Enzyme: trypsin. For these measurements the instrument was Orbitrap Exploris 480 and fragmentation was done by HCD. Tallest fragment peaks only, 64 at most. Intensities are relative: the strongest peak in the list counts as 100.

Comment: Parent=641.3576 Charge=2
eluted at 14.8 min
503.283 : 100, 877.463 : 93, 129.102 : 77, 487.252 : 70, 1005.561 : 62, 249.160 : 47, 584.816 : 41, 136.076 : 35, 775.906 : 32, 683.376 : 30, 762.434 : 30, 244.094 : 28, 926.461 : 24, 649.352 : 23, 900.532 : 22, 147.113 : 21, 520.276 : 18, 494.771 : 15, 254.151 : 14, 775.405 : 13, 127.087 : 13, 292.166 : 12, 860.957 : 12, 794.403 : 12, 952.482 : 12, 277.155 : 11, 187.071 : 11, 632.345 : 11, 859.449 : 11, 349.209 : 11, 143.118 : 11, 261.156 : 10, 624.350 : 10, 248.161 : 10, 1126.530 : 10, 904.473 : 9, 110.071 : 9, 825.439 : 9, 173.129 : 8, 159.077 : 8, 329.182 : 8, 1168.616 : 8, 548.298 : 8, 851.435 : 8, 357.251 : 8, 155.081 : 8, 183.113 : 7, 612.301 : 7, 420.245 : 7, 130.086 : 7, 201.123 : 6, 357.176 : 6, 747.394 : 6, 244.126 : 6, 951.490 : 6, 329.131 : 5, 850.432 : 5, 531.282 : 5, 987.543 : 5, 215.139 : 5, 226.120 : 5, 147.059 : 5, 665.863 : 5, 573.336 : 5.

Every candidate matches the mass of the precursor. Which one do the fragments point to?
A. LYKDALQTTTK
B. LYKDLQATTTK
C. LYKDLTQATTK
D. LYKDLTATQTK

Answer: C (LYKDLTQATTK). Matched b and y ion counts: 11 for A, 12 for B, 14 for C and 12 for D.

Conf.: near certain, 99%
Fragment ions: y1-H2O at 129.102; y1-NH3 at 130.086; Y immonium at 136.076; y1 at 147.113; int LT at 215.139; y2 at 248.161; a2 at 249.160; b2 at 277.155; int YK at 292.166; y3 at 349.209; y4 at 420.245; y9-NH3++ at 494.771; y9++ at 503.283; b4 at 520.276; y5-NH3 at 531.282; y5 at 548.298; y10++ at 584.816; precursor-H2O++ at 632.345; y6 at 649.352; y7 at 762.434; y8-H2O at 859.449; y8 at 877.463; y9-H2O at 987.543; y9 at 1005.561; y10 at 1168.616
Another precursor seems to contribute: DAGIDQPVPENK (2+), giving b2 at 187.071; b3 at 244.094; y2 at 261.156; b4 at 357.176; y4 at 487.252; y6 at 683.376; y8 at 926.461